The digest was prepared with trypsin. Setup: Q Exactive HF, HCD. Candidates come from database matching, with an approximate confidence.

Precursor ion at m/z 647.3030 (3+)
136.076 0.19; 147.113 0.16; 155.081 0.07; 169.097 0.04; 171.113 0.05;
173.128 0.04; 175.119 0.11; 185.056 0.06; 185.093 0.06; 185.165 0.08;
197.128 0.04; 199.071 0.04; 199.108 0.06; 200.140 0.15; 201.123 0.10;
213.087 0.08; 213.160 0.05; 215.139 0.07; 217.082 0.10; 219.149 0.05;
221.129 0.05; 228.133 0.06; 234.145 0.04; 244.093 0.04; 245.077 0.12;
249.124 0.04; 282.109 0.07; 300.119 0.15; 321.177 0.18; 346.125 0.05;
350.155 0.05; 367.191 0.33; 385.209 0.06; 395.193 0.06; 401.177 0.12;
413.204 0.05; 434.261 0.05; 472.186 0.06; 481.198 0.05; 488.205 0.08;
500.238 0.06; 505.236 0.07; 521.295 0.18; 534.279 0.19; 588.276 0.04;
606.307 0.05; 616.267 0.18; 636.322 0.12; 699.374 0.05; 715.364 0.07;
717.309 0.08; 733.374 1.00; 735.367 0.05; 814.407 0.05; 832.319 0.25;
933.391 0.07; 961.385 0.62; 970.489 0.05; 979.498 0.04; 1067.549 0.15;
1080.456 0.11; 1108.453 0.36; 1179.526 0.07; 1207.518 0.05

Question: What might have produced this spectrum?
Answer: REDSQTDEFVPDSLSSK
Reliability: 99%
Also possible: none

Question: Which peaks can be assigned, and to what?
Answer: 147.113 y1, 173.128 internal SL-CO, 185.093 internal PD-CO, 197.128 internal VP, 199.071 internal TD-H2O, 201.123 internal SL, 213.087 internal PD, 217.082 internal TD, 234.145 y2, 245.077 internal ED, 300.119 b5-NH3++, 321.177 y3, 346.125 internal TDE, 350.155 b6-H2O++, 367.191 y7++, 401.177 b3, 413.204 internal PDSL, 434.261 y4, 472.186 b8-H2O++, 481.198 b8++, 488.205 b4, 500.238 internal PDSLS, 521.295 y5, 588.276 a5, 616.267 b5, 636.322 y6, 715.364 y7-H2O, 717.309 b6, 733.374 y7, 933.391 a8, 961.385 b8, 979.498 y9, 1080.456 a9, 1108.453 b9, 1179.526 a10, 1207.518 b10

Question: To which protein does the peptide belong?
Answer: Uncharacterized protein byn-1 (byn-1, Q20932, Caenorhabditis elegans), residues 43 to 59.